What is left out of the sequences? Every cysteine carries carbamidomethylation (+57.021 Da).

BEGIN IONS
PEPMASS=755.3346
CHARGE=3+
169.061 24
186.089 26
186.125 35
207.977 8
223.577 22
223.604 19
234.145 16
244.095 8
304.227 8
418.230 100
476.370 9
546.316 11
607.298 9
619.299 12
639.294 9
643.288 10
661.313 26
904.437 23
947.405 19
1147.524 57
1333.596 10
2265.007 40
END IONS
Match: GQGKNEETSGEGGEDKNEPSSK [90%]
Molecular formula: C88H142N28O42
Theoretical neutral mass: 2262.9836 Da
Explained intensity: 69%
Bonds covered: 8 of 21
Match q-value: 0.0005
From protein: Mitochondrial import inner membrane translocase subunit TIM50 (TIM50, Q02776)
Residues: 72-93
Protein's organism: Saccharomyces cerevisiae
Order taken from the database: G1-Q2, G3-K4, N5-S9, G10-E11, G12-E14, D15-K16, N17-E18, P19-S20, S21-K22
Identified fragments: 418.230: y4, 1147.524: y11, 186.125: int(GK), 186.089: b2, 661.313: y6, 169.061: b2-NH3, 904.437: y8, 947.405: y18++, 234.145: y2, 1333.596: y13, 244.095: int(NE)

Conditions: The study covers Chlamydomonas reinhardtii and Saccharomyces cerevisiae. The sample: material: cell lysate; medium: full medium with 2% glucose; extract: GFP-Trap co-immunoprecipitation, on-bead tryptic digest. Proteolysis was carried out with trypsin. MS/MS acquired on Q Exactive HF. The peak lists were processed by MaxQuant, which moves fragments of known charge to their 1+ m/z.